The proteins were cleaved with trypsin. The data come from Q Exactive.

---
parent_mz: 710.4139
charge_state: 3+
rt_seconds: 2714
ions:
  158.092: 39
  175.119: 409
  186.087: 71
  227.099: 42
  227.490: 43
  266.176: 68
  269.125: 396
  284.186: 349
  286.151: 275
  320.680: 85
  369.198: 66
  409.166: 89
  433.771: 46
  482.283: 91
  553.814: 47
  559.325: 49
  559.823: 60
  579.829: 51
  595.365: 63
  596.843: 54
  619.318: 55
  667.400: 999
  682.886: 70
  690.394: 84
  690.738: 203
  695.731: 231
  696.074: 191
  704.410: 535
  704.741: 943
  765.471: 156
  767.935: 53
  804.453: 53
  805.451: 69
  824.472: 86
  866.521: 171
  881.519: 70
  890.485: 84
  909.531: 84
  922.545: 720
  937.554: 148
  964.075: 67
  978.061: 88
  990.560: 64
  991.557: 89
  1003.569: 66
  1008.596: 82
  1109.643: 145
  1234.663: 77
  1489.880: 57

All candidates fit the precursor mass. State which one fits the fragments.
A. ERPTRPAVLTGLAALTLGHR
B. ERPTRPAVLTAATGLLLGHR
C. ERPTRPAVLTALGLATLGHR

Option B, ERPTRPAVLTAATGLLLGHR. Counting the matched b and y ions gives 12 for A, 19 for B and 14 for C.

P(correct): 99%
Identified fragments: 175.12 = y1, 369.20 = y3, 482.28 = y4, 595.37 = y5, 765.47 = y7, 866.52 = y8, 937.55 = y9, 1008.60 = y10, 1109.64 = y11, 1489.88 = y15, 922.55 = y18++, 667.40 = y19+++, 286.15 = b2, 320.68 = b5++, 596.84 = b11++, 682.89 = b13++, 767.94 = b15++, 824.47 = b16++, 909.53 = b18++, 978.06 = b19++, 158.09 = y1-NH3, 991.56 = y10-NH3, 269.13 = b2-NH3, 890.49 = b8-NH3, 1003.57 = b9-NH3, 704.41 = p-H2O+++, 704.74 = p-NH3+++